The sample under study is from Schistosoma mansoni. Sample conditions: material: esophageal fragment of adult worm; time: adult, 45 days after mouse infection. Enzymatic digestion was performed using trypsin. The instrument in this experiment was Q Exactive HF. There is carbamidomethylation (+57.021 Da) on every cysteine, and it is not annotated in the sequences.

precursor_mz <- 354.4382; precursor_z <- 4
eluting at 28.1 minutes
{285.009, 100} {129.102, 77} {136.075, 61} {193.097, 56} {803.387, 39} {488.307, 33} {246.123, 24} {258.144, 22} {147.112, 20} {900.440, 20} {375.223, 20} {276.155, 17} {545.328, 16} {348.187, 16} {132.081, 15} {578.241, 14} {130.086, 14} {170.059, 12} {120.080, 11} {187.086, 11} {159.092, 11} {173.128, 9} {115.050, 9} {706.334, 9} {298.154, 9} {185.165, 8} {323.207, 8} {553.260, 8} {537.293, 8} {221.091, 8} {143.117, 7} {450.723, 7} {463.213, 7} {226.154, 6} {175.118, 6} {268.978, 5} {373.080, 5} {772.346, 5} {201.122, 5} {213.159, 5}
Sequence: LSWKPPKDDGGSK (confident, 99%)
Error: -1.1 ppm; Intensity explained: 35%; Bonds covered: 8 of 12; Neutral mass: 1413.724 Da; Stretches of unproven order: L1-S2, W3-K4, G10-S12
Identified fragments:
{285.009, 100}[?] {129.102, 77}[y1-H2O] {136.075, 61}[?] {193.097, 56}[?] {803.387, 39}[y8] {488.307, 33}[?] {246.123, 24}[?] {258.144, 22}[?] {147.112, 20}[y1] {900.440, 20}[y9] {375.223, 20}[?] {276.155, 17}[?] {545.328, 16}[?] {348.187, 16}[y4] {132.081, 15}[?] {578.241, 14}[y6] {130.086, 14}[y1-NH3] {170.059, 12}[?] {120.080, 11}[?] {187.086, 11}[?] {159.092, 11}[imm W] {173.128, 9}[a2] {115.050, 9}[?] {706.334, 9}[y7] {298.154, 9}[?] {185.165, 8}[?] {323.207, 8}[int. KPP] {553.260, 8}[int. PPKDD] {537.293, 8}[?] {221.091, 8}[?] {143.117, 7}[?] {450.723, 7}[y9 2+] {463.213, 7}[y5] {226.154, 6}[?] {175.118, 6}[?] {268.978, 5}[?] {373.080, 5}[?] {772.346, 5}[?] {201.122, 5}[b2] {213.159, 5}[?]